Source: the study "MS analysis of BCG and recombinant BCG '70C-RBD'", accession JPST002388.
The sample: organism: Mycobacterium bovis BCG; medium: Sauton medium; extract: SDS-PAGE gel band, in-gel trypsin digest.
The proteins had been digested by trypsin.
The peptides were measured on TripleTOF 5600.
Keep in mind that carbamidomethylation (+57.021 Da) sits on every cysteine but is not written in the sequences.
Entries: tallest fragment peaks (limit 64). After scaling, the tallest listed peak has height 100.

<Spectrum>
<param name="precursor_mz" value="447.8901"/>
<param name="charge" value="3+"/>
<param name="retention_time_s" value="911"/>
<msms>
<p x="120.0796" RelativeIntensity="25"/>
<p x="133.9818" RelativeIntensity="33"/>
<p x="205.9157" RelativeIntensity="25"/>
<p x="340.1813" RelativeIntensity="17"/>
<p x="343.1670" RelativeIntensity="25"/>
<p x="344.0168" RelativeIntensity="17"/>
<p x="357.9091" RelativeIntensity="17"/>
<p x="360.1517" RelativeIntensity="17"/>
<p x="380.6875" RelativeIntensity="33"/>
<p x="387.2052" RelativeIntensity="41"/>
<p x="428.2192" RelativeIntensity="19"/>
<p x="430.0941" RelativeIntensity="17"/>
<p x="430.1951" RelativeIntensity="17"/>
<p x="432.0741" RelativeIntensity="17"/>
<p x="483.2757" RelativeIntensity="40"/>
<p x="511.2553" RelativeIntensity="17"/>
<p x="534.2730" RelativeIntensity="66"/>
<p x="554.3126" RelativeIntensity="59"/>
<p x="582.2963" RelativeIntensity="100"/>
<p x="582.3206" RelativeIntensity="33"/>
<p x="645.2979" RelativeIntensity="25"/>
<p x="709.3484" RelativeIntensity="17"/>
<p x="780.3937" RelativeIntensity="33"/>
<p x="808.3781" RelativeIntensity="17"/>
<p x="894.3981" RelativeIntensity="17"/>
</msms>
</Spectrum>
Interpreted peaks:
mz,ion
582.2963,b6
534.2730,y4
387.2052,y3
380.6875,y6 2+
645.2979,y5-H2O
120.0796,immonium F
343.1670,b3
340.1813,b7 2+
511.2553,b5
Best match: GERPAAPEFPDR
Confidence: near certain
Not ruled out: none close
Mods: none
Molecular formula: C58H88N18O19
Monoisotopic mass: 1340.6473 Da
Explained intensity: 47%
Bond coverage: 6 of 11
Neutral mass: 1340.648 Da